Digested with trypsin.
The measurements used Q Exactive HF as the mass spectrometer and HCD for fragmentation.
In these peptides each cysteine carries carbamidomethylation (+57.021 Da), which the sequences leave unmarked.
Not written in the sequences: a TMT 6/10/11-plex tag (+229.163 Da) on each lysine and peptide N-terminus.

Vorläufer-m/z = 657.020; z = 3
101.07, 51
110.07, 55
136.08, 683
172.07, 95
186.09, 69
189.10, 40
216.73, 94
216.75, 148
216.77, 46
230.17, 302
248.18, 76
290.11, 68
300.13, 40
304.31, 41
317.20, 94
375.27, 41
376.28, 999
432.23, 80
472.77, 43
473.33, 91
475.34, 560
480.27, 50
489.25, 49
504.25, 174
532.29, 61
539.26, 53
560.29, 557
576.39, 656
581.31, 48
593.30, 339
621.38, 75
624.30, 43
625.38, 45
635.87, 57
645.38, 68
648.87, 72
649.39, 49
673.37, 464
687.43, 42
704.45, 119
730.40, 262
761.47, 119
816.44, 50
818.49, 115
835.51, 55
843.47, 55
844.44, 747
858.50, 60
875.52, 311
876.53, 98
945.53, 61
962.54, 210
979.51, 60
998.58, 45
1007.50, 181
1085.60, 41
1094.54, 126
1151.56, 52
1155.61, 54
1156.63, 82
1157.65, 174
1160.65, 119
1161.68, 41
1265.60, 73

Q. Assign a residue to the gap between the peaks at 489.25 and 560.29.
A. A difference of 71.04 is observed; it matches alanine (A), residue mass 71.04.

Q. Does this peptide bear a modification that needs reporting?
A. No modification to report.

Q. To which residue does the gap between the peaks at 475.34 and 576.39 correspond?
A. That is a gap of 101.05, so it matches threonine (T) (residue mass 101.05).

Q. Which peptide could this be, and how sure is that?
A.
* SDGAIGNYSGGGQTVK - high

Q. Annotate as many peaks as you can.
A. [(101.07, "Imm-Q"), (136.08, "Imm-Y"), (172.07, "GN internal"), (186.09, "GQ internal"), (230.17, "intact tag"), (300.13, "GGGQ internal"), (317.20, "b1"), (376.28, "y1"), (432.23, "b2"), (472.77, "y8-H2O²⁺"), (475.34, "y2"), (489.25, "b3"), (532.29, "a4"), (560.29, "b4"), (576.39, "y3"), (645.38, "a5"), (673.37, "b5"), (687.43, "y4-NH3"), (704.45, "y4"), (730.40, "b6"), (761.47, "y5"), (816.44, "a7"), (818.49, "y6"), (844.44, "b7"), (875.52, "y7"), (945.53, "y8-NH3"), (962.54, "y8"), (979.51, "a8"), (1007.50, "b8"), (1094.54, "b9"), (1151.56, "b10"), (1265.60, "b12")]
Looks chimeric with: SYTLSGTK (2+), giving b2 480.27, b3 581.31, y4 621.38, y6 835.51, y7 998.58